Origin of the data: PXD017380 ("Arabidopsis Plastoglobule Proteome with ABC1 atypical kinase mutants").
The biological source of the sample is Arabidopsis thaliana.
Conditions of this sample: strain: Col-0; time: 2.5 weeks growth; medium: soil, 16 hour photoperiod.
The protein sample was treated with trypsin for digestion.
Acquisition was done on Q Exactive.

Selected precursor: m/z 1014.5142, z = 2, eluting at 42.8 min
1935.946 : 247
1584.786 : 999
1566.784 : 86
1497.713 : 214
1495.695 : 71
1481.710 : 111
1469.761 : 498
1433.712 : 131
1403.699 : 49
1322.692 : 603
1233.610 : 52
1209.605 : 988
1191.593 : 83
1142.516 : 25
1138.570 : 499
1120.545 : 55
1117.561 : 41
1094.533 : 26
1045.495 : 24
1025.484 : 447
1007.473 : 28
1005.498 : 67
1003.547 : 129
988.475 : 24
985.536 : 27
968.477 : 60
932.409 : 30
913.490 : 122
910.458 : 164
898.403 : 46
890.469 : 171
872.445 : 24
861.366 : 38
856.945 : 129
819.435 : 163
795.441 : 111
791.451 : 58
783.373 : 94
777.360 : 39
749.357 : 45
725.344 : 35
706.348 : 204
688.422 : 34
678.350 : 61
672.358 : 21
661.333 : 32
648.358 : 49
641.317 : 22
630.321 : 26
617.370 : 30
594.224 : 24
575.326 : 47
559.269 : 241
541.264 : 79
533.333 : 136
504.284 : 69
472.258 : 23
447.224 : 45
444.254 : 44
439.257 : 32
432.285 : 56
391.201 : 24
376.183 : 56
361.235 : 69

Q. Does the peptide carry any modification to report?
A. None to report.

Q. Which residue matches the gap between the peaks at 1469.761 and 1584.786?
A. Gap of 115.025 observed, consistent with residue mass 115.027 for aspartate (D).

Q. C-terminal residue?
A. Lysine, K.

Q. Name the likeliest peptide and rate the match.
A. SDLKDFLAIDDFDTATIK - secure

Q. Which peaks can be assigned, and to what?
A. {"432.29": "y4", "533.33": "y5", "648.36": "y6", "910.46": "y8", "1025.48": "y9", "1138.57": "y10", "1209.61": "y11", "1322.69": "y12", "1469.76": "y13", "1584.79": "y14", "856.95": "y15 2+", "913.49": "y16 2+", "444.25": "b4", "559.27": "b5", "706.35": "b6", "819.44": "b7", "890.47": "b8", "1003.55": "b9", "1233.61": "b11", "1495.70": "b13", "1007.47": "y9-H2O", "1120.55": "y10-H2O", "1191.59": "y11-H2O", "1566.78": "y14-H2O", "541.26": "b5-H2O", "985.54": "b9-H2O", "678.35": "a6", "391.20": "internal KDF", "447.22": "internal DFLA", "504.28": "internal LKDF"}